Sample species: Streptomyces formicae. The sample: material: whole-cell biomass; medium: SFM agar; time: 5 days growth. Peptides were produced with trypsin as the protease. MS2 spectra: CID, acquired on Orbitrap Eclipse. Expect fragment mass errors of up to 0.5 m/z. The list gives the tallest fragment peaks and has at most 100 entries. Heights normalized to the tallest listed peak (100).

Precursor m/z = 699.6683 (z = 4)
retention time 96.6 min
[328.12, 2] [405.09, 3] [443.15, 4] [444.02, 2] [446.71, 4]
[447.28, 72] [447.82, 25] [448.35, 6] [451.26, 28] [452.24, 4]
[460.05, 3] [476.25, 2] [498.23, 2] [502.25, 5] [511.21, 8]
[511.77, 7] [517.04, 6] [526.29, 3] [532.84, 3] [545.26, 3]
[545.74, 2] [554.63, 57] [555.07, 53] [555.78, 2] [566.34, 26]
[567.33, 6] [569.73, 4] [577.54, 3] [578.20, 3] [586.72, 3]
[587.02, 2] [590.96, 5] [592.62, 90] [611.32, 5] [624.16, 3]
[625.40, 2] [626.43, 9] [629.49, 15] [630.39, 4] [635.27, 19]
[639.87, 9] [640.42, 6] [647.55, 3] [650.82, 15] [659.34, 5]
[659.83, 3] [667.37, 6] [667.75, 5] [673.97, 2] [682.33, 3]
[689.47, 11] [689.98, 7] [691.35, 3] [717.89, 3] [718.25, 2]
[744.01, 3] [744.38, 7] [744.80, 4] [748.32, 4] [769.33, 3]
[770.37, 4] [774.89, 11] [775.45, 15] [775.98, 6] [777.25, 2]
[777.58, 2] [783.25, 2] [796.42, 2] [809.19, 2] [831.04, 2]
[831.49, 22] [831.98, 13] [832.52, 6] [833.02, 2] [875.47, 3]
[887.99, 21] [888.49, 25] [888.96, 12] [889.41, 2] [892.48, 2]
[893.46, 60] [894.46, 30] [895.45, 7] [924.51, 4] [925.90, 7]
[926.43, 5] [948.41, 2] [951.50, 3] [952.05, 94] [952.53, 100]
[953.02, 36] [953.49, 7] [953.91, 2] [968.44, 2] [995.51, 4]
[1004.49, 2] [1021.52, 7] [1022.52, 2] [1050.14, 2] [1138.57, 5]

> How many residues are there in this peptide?
A total of 17 residues.

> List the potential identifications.
(tmtpro)-VK(tmtpro)DIDVVGNLLQPVMDK(tmtpro)
Assignment confidence: secure, 99%

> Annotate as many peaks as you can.
447.28 (y5²⁺); 451.26 (y1); 452.24 (y1 M+1); 511.21 (y6²⁺); 566.34 (y2); 567.33 (y2 M+1); 639.87 (b6²⁺); 689.47 (b7²⁺); 775.45 (b9²⁺); 796.42 (y4); 831.49 (b10²⁺); 888.49 (b11²⁺); 893.46 (y5); 894.46 (y5 M+1); 951.50 (b3); 952.53 (b12²⁺); 1021.52 (y6); 1022.52 (y6 M+1)

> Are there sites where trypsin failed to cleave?
n = 1; after K2.

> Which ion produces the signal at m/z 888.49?
Ion b11²⁺ is the peak at m/z 888.49: the first 11 residues (VKDIDVVGNLL), charge 2+.